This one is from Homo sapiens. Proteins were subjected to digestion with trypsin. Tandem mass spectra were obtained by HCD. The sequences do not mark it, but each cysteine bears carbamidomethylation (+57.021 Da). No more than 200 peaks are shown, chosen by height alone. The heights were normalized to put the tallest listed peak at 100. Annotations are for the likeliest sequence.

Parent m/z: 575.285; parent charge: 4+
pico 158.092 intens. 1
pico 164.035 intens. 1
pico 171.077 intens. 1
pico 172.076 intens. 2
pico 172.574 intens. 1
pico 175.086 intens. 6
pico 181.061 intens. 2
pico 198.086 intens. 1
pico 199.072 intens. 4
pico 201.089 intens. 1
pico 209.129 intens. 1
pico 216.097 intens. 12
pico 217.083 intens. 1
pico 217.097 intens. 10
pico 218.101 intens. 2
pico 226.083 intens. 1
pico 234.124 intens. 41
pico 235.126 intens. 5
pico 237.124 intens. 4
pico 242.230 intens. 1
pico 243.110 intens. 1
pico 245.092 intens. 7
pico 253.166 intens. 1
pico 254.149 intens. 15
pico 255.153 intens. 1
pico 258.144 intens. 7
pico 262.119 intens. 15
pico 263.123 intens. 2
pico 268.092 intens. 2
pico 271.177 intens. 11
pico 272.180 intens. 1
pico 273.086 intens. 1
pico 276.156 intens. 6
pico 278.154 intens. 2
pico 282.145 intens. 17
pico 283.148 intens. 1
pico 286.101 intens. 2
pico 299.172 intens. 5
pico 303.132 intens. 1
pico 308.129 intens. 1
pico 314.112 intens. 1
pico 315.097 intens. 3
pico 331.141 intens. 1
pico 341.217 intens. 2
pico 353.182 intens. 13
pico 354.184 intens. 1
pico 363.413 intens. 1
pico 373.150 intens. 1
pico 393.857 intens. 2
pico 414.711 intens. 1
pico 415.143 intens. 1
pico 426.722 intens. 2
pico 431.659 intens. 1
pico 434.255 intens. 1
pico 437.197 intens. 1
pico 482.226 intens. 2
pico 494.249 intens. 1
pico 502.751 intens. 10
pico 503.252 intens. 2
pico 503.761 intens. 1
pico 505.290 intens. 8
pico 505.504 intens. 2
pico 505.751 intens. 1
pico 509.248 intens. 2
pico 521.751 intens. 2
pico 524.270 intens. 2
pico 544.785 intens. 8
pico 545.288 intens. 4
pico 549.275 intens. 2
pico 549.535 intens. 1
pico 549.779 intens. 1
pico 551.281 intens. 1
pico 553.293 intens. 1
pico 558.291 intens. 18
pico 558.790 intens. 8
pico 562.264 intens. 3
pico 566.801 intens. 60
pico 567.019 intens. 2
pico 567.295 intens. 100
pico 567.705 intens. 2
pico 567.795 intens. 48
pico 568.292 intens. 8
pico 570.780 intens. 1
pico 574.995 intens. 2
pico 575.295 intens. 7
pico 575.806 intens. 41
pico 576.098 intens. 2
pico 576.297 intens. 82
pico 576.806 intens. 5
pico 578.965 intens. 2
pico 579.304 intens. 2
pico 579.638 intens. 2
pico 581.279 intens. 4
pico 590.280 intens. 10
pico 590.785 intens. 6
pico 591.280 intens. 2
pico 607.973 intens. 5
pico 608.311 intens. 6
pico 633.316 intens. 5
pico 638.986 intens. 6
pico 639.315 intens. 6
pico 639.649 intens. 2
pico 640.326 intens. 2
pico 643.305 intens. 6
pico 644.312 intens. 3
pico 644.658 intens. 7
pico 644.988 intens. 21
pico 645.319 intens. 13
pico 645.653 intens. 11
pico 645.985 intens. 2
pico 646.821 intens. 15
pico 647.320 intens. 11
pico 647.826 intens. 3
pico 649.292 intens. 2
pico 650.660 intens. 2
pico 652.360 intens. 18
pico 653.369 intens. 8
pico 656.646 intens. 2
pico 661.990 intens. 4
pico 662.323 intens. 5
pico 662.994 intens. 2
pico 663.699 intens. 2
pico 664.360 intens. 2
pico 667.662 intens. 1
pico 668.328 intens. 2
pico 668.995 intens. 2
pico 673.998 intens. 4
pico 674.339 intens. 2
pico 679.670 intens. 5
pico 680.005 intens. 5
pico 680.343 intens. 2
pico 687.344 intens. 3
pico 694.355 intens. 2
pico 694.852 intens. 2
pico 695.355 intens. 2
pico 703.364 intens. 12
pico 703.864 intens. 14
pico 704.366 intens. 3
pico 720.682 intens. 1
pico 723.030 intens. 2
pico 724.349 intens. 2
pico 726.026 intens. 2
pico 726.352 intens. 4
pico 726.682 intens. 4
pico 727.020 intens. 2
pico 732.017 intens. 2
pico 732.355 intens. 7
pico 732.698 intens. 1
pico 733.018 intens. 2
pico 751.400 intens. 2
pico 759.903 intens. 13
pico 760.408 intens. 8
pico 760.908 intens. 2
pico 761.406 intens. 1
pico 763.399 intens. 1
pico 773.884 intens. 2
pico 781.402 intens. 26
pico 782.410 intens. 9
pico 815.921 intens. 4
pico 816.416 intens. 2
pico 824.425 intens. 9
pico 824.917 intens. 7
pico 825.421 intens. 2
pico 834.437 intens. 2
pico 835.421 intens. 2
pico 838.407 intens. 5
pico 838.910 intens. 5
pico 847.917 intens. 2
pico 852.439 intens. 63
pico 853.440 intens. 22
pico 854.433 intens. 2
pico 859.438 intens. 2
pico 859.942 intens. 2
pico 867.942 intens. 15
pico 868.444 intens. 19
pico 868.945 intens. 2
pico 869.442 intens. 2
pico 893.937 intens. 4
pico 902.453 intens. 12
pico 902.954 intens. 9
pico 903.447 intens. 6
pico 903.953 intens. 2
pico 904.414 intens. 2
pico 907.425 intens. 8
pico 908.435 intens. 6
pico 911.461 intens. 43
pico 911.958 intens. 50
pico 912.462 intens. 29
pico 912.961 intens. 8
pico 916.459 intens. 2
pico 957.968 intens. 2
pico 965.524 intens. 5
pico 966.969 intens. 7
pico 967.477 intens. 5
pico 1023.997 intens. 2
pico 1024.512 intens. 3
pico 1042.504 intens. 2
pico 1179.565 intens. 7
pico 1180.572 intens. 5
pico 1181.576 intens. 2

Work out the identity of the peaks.
ion	m/z
y15²⁺ iso1	911.958
y15²⁺	911.461
a2	234.124
y15²⁺ iso2	912.462
y14²⁺ iso1	868.444
y10²⁺	646.821
b2	262.119
y14²⁺	867.942
y11²⁺ iso1	703.864
y12²⁺	759.903
y11²⁺	703.364
y15-H2O²⁺	902.453
y10²⁺ iso1	647.320
y9²⁺	590.280
y13²⁺	824.425
y15-H2O²⁺ iso1	902.954
y12²⁺ iso1	760.408
y15²⁺ iso3	912.961
y16-NH3²⁺	966.969
y9	1179.565
b2-NH3	245.092
y2-H2O	258.144
y5	643.305
y2	276.156
y15³⁺ iso1	608.311
y9²⁺ iso1	590.785
y15³⁺	607.973
y17³⁺	679.670
y16-NH3²⁺ iso1	967.477
a2 iso1	235.126
y9 iso1	1180.572
y17³⁺ iso1	680.005
y13-NH3²⁺	815.921
y9-H2O²⁺	581.279
y5 iso1	644.312
y11²⁺ iso2	704.366
y10²⁺ iso2	647.826
y14²⁺ iso2	868.945
y11-H2O²⁺	694.355
y12²⁺ iso2	760.908
y14³⁺	578.965
y11-H2O²⁺ iso2	695.355
y12-NH3²⁺	751.400
y8	1042.504
y14-NH3²⁺	859.438
y9 iso2	1181.576
y8²⁺	521.751
y16³⁺	650.660
y14²⁺ iso3	869.442
y14-NH3²⁺ iso1	859.942
y11-H2O²⁺ iso1	694.852
b2 iso1	263.123
y14³⁺ iso1	579.304
y9³⁺	393.857
y17³⁺ iso2	680.343
y14³⁺ iso2	579.638
y13-NH3²⁺ iso1	816.416
precursor-H2O⁴⁺	570.780
y12²⁺ iso3	761.406
b3-H2O	331.141
int SQS	303.132

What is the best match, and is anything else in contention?
NFSQSSELLLHQRDHTEEK (prob. 0.99)

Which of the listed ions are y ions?
y2, y5, y8, y9, y10, y11, y12, y13, y14, y15, y16 and y17.

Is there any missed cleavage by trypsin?
Yes: after R13 (1 in all).

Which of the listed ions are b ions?
b2.